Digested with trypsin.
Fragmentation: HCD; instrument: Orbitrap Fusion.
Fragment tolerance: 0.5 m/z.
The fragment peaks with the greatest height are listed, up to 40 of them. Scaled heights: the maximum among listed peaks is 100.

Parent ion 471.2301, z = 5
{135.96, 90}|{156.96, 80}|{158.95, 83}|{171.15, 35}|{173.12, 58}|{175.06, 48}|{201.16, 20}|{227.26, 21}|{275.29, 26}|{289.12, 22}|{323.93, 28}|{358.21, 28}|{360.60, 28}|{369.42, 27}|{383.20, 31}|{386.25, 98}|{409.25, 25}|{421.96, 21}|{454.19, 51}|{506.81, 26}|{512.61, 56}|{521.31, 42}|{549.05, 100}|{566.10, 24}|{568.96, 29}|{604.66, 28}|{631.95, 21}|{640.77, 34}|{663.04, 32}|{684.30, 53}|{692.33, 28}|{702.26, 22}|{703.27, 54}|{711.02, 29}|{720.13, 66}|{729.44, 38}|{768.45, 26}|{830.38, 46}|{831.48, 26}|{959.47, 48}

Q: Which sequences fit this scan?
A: RSAAYNGPPASPSHETGAFAHAR (prob. 0.99)

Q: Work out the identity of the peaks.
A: 135.96 [immonium Y], 175.06 [y1], 275.29 [b5^2], 358.21 [a4], 360.60 [b7^2], 383.20 [y3], 386.25 [b4], 409.25 [b8^2], 454.19 [y4], 512.61 [y15^3], 549.05 [b5 or y10^2], 631.95 [y12-H2O^2], 640.77 [y12^2], 684.30 [y13^2], 692.33 [a7], 702.26 [b7-H2O], 703.27 [b21^3 or b7-NH3], 711.02 [y14-H2O^2], 720.13 [y14^2 or b7], 729.44 [y7], 768.45 [y15^2], 830.38 [y8], 831.48 [y8 13C], 959.47 [y9]

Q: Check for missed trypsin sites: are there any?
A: 1, after R1.

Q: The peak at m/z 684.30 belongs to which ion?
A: Identity of m/z 684.30: y13^2 - the last 13 residues (SPSHETGAFAHAR), charge 2+.